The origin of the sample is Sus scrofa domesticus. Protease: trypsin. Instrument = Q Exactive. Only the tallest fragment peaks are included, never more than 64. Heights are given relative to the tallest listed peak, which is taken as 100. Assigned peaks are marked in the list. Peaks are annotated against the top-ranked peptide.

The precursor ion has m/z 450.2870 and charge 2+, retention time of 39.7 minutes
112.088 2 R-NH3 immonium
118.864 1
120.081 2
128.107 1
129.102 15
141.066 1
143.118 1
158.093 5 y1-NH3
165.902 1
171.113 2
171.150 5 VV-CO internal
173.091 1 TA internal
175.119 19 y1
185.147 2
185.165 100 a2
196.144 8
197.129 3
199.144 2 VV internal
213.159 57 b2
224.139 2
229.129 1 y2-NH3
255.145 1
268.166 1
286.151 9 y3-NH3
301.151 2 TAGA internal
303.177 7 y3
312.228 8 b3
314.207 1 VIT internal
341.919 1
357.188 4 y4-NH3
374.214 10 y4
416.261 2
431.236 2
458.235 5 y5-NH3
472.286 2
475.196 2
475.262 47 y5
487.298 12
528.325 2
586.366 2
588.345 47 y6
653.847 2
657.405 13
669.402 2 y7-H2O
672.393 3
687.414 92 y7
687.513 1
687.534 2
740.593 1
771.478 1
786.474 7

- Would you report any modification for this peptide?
  None to report.

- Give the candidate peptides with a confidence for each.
  LVVITAGAR
Estimated probability: 0.99